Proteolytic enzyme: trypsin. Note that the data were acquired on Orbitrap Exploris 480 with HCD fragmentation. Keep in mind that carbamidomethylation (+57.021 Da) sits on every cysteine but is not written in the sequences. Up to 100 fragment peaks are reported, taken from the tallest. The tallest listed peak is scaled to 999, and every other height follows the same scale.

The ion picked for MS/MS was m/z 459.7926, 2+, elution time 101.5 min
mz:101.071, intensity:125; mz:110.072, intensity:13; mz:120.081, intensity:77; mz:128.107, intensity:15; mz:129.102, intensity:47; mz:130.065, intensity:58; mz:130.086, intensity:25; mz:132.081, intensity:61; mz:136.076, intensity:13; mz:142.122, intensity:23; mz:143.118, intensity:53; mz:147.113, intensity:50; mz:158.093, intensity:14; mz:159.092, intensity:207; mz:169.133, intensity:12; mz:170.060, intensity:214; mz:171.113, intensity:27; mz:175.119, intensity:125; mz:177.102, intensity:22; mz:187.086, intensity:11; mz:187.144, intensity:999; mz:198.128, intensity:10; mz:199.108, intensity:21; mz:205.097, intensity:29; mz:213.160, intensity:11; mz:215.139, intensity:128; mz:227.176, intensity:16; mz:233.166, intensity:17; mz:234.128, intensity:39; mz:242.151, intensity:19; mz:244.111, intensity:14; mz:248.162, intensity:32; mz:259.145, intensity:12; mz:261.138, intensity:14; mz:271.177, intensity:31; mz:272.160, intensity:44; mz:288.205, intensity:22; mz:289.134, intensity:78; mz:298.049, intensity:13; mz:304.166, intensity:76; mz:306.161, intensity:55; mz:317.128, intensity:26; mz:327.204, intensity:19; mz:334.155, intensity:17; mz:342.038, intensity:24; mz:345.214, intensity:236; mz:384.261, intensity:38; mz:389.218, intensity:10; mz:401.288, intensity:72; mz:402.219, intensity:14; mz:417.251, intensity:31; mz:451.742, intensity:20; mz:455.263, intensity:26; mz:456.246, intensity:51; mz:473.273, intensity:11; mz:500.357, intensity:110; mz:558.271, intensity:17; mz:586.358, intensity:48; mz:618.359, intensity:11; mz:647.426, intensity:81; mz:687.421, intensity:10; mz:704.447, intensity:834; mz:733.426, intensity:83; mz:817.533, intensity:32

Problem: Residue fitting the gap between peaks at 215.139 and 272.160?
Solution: Gap: 57.021 | Match: glycine (G) | Residue mass: 57.021

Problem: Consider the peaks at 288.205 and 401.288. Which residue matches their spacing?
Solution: Here the gap is 113.083, a match for leucine or isoleucine (L/I) with its residue mass of 113.084.

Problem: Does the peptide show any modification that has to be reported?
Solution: None.

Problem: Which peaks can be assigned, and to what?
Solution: [(175.119, "y(1) +R"), (288.205, "y(2) +L"), (401.288, "y(3) +L"), (500.357, "y(4) +V"), (647.426, "y(5) +F"), (704.447, "y(6) +G"), (817.533, "y(7) +L"), (215.139, "b(2) +TL"), (272.160, "b(3) +G"), (158.093, "y(1)-NH3"), (271.177, "y(2)-NH3"), (384.261, "y(3)-NH3"), (687.421, "y(6)-NH3"), (187.144, "a(2)"), (143.118, "int LG-CO"), (171.113, "int LG"), (177.102, "int GF-CO"), (205.097, "int GF"), (213.160, "int VL"), (227.176, "int LL"), (304.166, "int GFV"), (417.251, "int LGFV"), (120.081, "immonium F")]

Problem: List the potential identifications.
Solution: TLGFVLLR - secure

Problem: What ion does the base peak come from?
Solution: Peak m/z 187.144 -> a(2): the first 2 residues (TL), charge 1+, minus CO.

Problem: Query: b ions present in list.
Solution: b2 and b3.

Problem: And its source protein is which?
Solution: Sm protein B (778458, Q2F5W1), residues 66 to 73.